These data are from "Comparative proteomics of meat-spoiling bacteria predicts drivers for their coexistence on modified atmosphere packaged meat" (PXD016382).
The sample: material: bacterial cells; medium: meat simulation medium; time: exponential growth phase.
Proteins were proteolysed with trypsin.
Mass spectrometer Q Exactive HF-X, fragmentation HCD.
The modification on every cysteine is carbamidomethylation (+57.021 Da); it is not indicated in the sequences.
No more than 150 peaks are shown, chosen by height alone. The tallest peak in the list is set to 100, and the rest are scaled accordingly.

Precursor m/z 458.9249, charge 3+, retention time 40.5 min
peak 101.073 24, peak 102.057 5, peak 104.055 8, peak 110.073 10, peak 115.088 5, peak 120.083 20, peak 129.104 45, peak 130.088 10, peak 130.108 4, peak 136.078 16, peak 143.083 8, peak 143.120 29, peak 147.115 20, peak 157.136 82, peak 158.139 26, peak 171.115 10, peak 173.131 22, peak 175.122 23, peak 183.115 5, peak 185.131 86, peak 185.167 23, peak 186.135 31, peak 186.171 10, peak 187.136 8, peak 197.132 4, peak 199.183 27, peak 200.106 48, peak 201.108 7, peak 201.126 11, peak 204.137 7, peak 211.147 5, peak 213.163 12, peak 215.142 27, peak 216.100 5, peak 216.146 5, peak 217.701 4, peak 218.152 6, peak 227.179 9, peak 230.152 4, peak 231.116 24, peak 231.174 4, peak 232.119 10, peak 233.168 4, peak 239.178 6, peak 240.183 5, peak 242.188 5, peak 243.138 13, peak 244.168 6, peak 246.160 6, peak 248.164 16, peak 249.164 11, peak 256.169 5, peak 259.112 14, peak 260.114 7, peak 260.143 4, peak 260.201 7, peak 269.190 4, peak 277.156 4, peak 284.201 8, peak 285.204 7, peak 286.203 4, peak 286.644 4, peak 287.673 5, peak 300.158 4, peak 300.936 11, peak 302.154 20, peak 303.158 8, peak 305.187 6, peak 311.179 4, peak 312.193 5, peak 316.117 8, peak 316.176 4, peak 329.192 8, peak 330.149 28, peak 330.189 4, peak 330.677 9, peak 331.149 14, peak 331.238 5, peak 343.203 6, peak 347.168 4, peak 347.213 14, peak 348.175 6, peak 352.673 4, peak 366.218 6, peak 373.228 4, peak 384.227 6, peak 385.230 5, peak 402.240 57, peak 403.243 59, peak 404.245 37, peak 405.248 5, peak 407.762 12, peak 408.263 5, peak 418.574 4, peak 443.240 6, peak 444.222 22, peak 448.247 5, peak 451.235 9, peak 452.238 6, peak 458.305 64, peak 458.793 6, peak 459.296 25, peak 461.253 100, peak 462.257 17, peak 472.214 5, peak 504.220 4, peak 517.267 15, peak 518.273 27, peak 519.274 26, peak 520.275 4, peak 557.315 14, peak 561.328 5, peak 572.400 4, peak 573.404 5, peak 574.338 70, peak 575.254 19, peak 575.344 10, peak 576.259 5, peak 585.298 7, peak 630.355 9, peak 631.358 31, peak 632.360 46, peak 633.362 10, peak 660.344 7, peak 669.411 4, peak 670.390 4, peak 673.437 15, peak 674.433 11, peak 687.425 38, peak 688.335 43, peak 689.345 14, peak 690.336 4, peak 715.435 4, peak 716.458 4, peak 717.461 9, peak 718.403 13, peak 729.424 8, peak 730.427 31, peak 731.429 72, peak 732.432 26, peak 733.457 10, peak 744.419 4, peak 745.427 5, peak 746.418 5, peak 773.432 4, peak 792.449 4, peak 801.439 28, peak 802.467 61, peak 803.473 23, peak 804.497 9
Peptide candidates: {"MKEDAILINTAR": 0.99}
Mods: none; Chemical formula: C58H103N17O19S; Calculated mass: 1373.7337 Da; Backbone bonds with an ion: 9 of 11; Protein: 2-hydroxyacid dehydrogenase (RAK27_14220, A0AAW9JW46); Residues: 224-235; Measured neutral mass: 1373.753 Da
Assigned peaks: 461.253 (y4) | 574.338 (y5) | 687.425 (y6) | 175.122 (y1) | 444.222 (y4-NH3) | 575.254 (b5) | 462.257 (y4+i) | 557.315 (y5-NH3) | 347.213 (y3) | 575.344 (y5+i) | 316.117 (internal EDA) | 104.055 (immonium M) | 246.160 (y2) | 443.240 (y4-H2O) | 287.673 (y5(2+)) | 102.057 (immonium E) | 576.259 (b5+i) | 260.143 (b2) | 670.390 (y6-NH3) | 504.220 (b4) | 669.411 (y6-H2O) | 300.158 (internal DAI)